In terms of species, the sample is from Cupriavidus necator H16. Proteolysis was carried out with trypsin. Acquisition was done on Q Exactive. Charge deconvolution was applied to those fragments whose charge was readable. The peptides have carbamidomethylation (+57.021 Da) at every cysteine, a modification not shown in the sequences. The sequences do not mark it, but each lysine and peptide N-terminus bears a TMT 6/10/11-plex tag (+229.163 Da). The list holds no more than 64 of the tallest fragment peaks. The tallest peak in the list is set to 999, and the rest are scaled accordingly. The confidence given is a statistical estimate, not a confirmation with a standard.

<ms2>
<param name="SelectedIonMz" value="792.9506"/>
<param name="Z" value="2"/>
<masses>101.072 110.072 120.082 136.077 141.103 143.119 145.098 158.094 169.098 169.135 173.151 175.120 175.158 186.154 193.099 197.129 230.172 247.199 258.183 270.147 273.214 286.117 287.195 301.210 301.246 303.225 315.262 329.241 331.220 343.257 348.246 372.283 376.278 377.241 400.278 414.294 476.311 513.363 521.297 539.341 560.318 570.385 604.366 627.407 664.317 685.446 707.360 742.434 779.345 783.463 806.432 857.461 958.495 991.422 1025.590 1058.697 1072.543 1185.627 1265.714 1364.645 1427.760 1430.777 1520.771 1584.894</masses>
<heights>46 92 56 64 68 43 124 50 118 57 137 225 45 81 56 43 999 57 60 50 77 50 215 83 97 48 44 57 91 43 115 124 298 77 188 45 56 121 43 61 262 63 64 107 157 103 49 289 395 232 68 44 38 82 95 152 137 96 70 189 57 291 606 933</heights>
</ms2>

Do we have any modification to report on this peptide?
Modifications to report: none.

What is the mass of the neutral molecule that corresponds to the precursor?
Taking the proton mass 1.00728 off the m/z and then multiplying by 2 gives 1583.887 Da.

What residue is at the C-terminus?
It is arginine (R).

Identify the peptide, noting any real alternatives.
GILGGPVSDSVAQR
Confidence: very high, 99%

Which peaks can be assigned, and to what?
101.072 = immonium Q, 158.094 = y1-NH3, 175.120 = y1, 230.172 = cleaved tag, 287.195 = b1, 372.283 = a2, 400.278 = b2, 513.363 = b3, 560.318 = y5, 570.385 = b4, 627.407 = b5, 958.495 = y9, 1025.590 = b9, 1072.543 = y11, 1185.627 = y12, 1584.894 = precursor

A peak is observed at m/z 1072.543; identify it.
The ion y11 gives the peak at m/z 1072.543; it corresponds to the last 11 residues (GGPVSDSVAQR), charge 1+.

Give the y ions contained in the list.
y1, y5, y9, y11 and y12.